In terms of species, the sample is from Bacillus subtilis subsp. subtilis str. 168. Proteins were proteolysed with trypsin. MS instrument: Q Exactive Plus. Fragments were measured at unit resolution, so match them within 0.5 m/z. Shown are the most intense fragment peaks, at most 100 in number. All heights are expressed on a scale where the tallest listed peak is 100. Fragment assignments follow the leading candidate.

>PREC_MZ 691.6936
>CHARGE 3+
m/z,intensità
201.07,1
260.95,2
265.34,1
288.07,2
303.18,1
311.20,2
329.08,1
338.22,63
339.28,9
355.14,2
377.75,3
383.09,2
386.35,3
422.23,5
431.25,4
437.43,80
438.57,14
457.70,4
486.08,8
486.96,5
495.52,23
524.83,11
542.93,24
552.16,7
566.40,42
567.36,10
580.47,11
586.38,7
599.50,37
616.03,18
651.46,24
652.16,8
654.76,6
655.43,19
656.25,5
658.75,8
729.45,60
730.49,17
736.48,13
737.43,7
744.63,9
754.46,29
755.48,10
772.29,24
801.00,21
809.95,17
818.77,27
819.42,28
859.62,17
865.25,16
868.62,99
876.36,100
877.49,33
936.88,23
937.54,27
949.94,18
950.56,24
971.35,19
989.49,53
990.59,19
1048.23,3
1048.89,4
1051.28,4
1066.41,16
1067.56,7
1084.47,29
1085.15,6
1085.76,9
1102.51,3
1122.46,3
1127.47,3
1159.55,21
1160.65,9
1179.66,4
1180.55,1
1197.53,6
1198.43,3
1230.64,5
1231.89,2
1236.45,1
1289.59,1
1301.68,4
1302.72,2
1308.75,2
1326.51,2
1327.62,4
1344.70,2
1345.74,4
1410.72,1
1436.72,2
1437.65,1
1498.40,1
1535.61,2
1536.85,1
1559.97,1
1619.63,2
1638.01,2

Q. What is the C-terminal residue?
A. R = arginine.

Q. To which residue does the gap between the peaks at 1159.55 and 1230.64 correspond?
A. They sit 71.09 apart, and that matches alanine (A) (residue mass 71.04).

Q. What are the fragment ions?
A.
y2 338.22
y3 437.43
y4 566.40
y5 729.45
y6 876.36
y7 989.49
y7++ 495.52
y8 1102.51
y9 1159.55
y9++ 580.47
y10 1230.64
y10++ 616.03
y11 1301.68
y11++ 651.46
y13++ 744.63
y17++ 936.88
b2 201.07
b6 586.38
b8 772.29
b9++ 422.23
b10++ 457.70
b12++ 542.93
b13 1197.53
b13++ 599.50
b14 1344.70
b16++ 818.77
b17++ 868.62
b18++ 949.94
b4-H2O 383.09
b7-H2O 655.43
b13-H2O 1179.66
b14-NH3 1327.62
b16-H2O++ 809.95
b17-H2O++ 859.62
b15++ or b8-H2O 754.46
b11 or y7-H2O 971.35
b12 or y8-H2O 1084.47
y3 M+1 438.57
y4 M+1 567.36
y5 M+1 730.49
y6 M+1 877.49
y7 M+1 990.59
y9 M+1 1160.65
b13-H2O M+1 1180.55
b13 M+1 1198.43
y11 M+1 1302.72

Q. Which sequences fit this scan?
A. VTSLNASVAAGLLM[Oxidation]YEVYR (99%)